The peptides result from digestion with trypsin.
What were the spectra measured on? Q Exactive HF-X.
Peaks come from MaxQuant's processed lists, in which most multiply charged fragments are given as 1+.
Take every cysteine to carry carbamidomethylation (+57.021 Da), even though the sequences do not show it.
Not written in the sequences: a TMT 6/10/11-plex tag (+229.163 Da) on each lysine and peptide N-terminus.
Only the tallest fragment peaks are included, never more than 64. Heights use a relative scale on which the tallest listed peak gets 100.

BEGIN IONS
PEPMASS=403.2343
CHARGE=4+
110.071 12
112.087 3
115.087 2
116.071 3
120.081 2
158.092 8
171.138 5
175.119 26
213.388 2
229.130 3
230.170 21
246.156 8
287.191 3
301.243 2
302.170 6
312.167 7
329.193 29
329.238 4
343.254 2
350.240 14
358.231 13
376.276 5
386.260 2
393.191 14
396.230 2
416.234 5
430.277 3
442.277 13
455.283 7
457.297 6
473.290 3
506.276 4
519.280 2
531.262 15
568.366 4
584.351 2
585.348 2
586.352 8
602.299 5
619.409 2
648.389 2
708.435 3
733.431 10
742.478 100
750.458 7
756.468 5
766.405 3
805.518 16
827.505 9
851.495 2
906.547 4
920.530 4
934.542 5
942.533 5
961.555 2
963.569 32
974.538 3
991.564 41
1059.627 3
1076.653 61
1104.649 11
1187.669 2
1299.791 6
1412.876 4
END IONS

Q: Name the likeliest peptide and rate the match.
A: VQHRPSGLIM[+15.9949]AR
Conf.: high

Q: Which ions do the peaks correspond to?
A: 1076.653 [a8]; 991.564 [b7]; 963.569 [a7]; 329.193 [y3-CH4SO]; 175.119 [y1]; 230.170 [intact tag]; 393.191 [y3]; 442.277 [y4-CH4SO]; 110.071 [Imm-H]; 1104.649 [b8]; 733.431 [b4-NH3]; 158.092 [y1-NH3]; 246.156 [y2]; 750.458 [b4]; 457.297 [b2]; 934.542 [b6]; 906.547 [a6]; 506.276 [y4]; 329.238 [b1]; 112.087 [Imm-R-NH3]; 974.538 [b7-NH3]; 229.130 [y2-NH3]; 301.243 [a1]; 519.280 [int. QHRP]

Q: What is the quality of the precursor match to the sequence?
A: The theoretical value, m/z 403.2344, yields a relative error of -0.3 ppm.

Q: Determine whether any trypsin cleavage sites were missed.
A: No.

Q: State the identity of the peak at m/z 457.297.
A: mz=457.297; ion=b2; description=the first 2 residues (VQ), charge 1+

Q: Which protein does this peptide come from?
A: Dual specificity mitogen-activated protein kinase kinase 2 (MAP2K2, P36507), residues 89 to 100.